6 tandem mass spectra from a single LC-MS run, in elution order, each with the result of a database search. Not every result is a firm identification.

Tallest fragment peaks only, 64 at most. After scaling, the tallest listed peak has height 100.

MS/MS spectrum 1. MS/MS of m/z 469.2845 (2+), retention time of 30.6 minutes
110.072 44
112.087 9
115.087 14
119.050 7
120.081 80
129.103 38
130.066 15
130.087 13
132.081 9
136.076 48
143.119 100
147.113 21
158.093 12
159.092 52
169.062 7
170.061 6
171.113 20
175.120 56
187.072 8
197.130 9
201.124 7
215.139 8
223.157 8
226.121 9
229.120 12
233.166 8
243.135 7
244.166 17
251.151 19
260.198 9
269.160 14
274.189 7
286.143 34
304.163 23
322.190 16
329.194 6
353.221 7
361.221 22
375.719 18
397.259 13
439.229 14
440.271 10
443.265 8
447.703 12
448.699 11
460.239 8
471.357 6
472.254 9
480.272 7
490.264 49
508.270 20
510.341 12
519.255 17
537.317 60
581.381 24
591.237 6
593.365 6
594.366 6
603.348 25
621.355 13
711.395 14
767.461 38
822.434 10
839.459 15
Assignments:
| m/z | ion |
|---|---|
| 110.072 | immonium H |
| 129.103 | y1-18 |
| 130.087 | y1-17 |
| 143.119 | a2 |
| 147.113 | y1 |
| 159.092 | immonium W |
| 171.113 | b2 |
| 260.198 | y2 |
| 322.190 | internal-ALH |
| 375.719 | y6-17^2 |
| 397.259 | y3 |
| 508.270 | internal-WALH |
| 510.341 | y4 |
| 581.381 | y5 |
| 767.461 | y6 |
ID: AVWALHIK
Certainty: secure
Runners-up: none found

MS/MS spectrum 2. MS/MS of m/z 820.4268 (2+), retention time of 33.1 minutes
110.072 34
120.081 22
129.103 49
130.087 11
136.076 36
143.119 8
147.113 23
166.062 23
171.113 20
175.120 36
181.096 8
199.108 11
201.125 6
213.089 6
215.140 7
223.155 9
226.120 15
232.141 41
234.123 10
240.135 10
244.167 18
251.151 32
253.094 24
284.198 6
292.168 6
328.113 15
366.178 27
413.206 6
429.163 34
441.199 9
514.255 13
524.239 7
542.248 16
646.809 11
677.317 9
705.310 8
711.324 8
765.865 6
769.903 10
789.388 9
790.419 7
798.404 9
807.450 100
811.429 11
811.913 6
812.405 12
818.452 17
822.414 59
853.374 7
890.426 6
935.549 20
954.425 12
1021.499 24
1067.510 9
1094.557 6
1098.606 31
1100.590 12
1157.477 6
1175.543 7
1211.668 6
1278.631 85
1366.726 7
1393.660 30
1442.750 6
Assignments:
| m/z | ion |
|---|---|
| 110.072 | immonium H |
| 136.076 | immonium Y |
| 171.113 | a2 |
| 175.120 | y1 |
| 181.096 | b2-18 |
| 199.108 | b2 |
| 232.141 | y2 |
| 328.113 | internal-PDD |
| 429.163 | b4 |
| 441.199 | internal-PDDI |
| 514.255 | a5 |
| 524.239 | b5-18 |
| 542.248 | b5 |
| 677.317 | a6 |
| 705.310 | b6 |
| 769.903 | y13^2 |
| 790.419 | y7-17 |
| 807.450 | y7 |
| 811.429 | precursor-18^2 |
| 811.913 | precursor-17^2 |
| 935.549 | y8 |
| 1067.510 | b9 |
| 1098.606 | y9 |
ID: TPDDIYKPHLLDGR
Certainty: secure
Runners-up: none found

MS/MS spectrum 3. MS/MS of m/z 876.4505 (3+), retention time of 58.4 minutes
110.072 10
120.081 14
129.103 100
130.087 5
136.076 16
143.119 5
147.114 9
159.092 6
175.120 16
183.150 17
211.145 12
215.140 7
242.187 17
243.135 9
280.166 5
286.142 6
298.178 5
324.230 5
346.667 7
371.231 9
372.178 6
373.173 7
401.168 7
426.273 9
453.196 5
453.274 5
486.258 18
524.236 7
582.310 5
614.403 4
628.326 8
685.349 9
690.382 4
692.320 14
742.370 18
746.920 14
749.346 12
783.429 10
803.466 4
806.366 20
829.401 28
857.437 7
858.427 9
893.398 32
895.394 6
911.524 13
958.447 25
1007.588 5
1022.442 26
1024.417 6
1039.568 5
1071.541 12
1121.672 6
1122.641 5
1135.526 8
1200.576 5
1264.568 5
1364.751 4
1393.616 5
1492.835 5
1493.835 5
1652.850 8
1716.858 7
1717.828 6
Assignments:
| m/z | ion |
|---|---|
| 175.120 | y1 |
| 242.187 | b2 |
| 280.166 | internal-PSL-18 |
| 298.178 | internal-PSL |
| 324.230 | internal-PIL |
| 346.667 | y6^2 |
| 371.231 | b3 |
| 372.178 | internal-LEE |
| 373.173 | internal-KED |
| 426.273 | internal-PSLK |
| 453.196 | y3 |
| 453.274 | internal-PILE |
| 486.258 | b4 |
| 524.236 | y4 |
| 628.326 | y6-64 |
| 685.349 | y7-64 |
| 692.320 | y6 |
| 742.370 | y8-64 |
| 746.920 | b13^2 |
| 749.346 | y7 |
| 783.429 | b7 |
| 803.466 | b14^2 |
| 806.366 | y8 |
| 829.401 | y9-64 |
| 893.398 | y9 |
| 911.524 | b8 |
| 958.447 | y10-64 |
| 1022.442 | y10 |
| 1071.541 | y20^2 |
| 1121.672 | b10 |
| 1135.526 | y11 |
| 1200.576 | y12-64 |
| 1264.568 | y12 |
| 1393.616 | y13 |
| 1492.835 | b13 |
| 1493.835 | b13 13C |
| 1716.858 | y16 |
ID: IKEDPSLKPILEEIESGGPAAMM[Oxidation]R
Certainty: uncertain
Runners-up: IKEDPSLKPILEEIESGGPAAM[Oxidation]MR, uncertain
The doubt is over which residue is modified.

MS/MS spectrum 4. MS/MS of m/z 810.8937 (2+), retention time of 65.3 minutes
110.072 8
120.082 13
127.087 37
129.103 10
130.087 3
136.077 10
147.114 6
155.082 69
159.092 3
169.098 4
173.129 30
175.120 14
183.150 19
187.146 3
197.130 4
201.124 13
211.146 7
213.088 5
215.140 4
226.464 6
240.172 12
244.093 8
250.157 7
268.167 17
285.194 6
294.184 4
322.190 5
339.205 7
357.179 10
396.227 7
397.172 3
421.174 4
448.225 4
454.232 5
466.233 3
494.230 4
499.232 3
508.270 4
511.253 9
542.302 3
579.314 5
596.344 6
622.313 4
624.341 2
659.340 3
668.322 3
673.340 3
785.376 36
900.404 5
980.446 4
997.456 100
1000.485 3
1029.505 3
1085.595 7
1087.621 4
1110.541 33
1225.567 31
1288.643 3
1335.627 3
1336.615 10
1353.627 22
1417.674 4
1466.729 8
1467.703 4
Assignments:
| m/z | ion |
|---|---|
| 120.082 | immonium F |
| 127.087 | a2 |
| 136.077 | immonium Y |
| 155.082 | b2 |
| 159.092 | immonium W |
| 175.120 | y1 |
| 183.150 | internal-PI-28 |
| 211.146 | internal-PI |
| 213.088 | internal-PD |
| 240.172 | a3 |
| 244.093 | internal-QD |
| 250.157 | b3-18 |
| 268.167 | b3 |
| 322.190 | y2 |
| 339.205 | internal-PIQ |
| 357.179 | internal-IQD |
| 396.227 | b4 |
| 454.232 | internal-PIQD |
| 494.230 | b5-17 |
| 499.232 | y7^2 |
| 508.270 | y3 |
| 511.253 | b5 |
| 596.344 | a6 |
| 622.313 | y4 |
| 624.341 | b6 |
| 785.376 | y5 |
| 900.404 | y6 |
| 997.456 | y7 |
| 1110.541 | y8 |
| 1225.567 | y9 |
| 1335.627 | y10-18 |
| 1353.627 | y10 |
ID: GPIQDLPDYNWFR
Certainty: secure
Runners-up: none found

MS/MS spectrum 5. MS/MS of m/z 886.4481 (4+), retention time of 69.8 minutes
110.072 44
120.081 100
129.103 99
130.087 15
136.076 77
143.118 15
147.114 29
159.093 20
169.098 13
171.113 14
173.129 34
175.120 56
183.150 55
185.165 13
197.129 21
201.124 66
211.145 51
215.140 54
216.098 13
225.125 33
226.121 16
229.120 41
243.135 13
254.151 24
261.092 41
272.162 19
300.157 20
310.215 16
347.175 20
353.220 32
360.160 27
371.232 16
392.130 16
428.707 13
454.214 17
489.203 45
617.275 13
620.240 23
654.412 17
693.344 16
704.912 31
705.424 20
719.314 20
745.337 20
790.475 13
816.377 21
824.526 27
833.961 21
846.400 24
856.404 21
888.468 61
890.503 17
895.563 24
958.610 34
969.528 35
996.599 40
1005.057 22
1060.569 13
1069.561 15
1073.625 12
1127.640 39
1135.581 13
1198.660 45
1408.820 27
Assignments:
| m/z | ion |
|---|---|
| 110.072 | immonium H |
| 136.076 | immonium Y |
| 143.118 | internal-VA-28 |
| 169.098 | internal-AP |
| 171.113 | internal-VA |
| 175.120 | y1 |
| 183.150 | internal-PL-28 |
| 197.129 | internal-TL-18 |
| 201.124 | a2 |
| 211.145 | internal-PL |
| 215.140 | internal-TL |
| 226.121 | internal-PAG |
| 229.120 | b2 |
| 254.151 | internal-GTL-18 |
| 261.092 | internal-ME |
| 272.162 | internal-GTL |
| 360.160 | b3 |
| 392.130 | internal-MEM |
| 454.214 | internal-PAGPM |
| 489.203 | b4 |
| 617.275 | internal-PAGPMY |
| 620.240 | b5 |
| 654.412 | y5 |
| 704.912 | y13^2 |
| 719.314 | b6 |
| 824.526 | y7 |
| 833.961 | y16^2 |
| 890.503 | y17^2 |
| 895.563 | y8 |
| 969.528 | y19^2 |
| 996.599 | y9 |
| 1005.057 | y20^2 |
| 1060.569 | y21-17^2 |
| 1127.640 | y10 |
| 1408.820 | y13 |
ID: DIMEMVAPAGPMYQAGTLSGNPLAMTAGIHTLKR
Certainty: secure
Runners-up: none found

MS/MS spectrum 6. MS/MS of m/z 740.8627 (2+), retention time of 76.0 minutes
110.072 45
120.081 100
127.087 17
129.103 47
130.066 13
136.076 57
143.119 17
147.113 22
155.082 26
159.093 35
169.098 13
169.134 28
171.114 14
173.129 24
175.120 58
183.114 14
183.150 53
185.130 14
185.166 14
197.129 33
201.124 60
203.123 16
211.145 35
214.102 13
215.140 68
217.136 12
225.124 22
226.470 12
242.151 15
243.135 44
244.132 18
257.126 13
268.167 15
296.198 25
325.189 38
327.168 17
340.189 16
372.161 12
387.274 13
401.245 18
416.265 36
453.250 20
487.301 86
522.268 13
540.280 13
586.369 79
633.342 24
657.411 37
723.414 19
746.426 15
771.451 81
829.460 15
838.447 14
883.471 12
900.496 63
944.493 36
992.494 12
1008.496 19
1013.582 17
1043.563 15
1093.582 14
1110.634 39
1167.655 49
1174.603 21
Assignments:
| m/z | ion |
|---|---|
| 175.120 | y1 |
| 215.140 | a2 |
| 225.124 | b2-18 |
| 243.135 | b2 |
| 372.161 | b3-18 |
| 387.274 | y3 |
| 633.342 | y5 |
| 746.426 | y6 |
| 992.494 | y8 |
| 1174.603 | y10-64 |
ID: EIM[Oxidation]VDMIMDVLR
Certainty: favoured
Runners-up: EIMVDM[Oxidation]IMDVLR, outside chance
The doubt is over which residue is modified.
Further peaks fit a co-eluting peptide: ISLSPVQQSLGPLENAVAGIAR [z=3] - b2 201.124, b4 401.245, y4 416.265, y5 487.301, y6 586.369, y7 657.411, y8 771.451, y9 900.496, y10 1013.582, y11 1110.634, y12 1167.655

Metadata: For digestion, trypsin was used. Fragmentation by HCD.